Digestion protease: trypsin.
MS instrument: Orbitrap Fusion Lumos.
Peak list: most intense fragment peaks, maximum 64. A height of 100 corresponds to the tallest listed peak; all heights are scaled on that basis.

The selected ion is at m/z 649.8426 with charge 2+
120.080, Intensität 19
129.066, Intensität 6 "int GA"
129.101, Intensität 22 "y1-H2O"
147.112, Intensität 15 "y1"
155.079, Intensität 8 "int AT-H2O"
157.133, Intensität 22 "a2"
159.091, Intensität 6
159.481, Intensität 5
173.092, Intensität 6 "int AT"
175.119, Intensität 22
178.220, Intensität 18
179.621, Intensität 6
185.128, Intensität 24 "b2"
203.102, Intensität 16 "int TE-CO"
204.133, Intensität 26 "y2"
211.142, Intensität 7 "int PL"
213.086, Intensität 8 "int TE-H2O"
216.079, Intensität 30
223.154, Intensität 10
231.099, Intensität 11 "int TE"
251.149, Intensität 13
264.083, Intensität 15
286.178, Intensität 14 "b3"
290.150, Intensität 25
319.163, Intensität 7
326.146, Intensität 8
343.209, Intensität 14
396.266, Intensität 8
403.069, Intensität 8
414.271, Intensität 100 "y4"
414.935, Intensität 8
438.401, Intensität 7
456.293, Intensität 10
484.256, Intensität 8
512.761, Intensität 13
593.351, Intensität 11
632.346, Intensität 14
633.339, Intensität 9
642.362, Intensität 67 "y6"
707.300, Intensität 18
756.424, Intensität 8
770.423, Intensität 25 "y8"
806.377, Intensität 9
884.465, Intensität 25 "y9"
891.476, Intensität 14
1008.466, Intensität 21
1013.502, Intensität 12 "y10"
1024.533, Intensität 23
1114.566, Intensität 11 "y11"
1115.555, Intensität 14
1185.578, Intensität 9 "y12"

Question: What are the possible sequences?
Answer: IATENGAPMPLGK (prob. 0.99)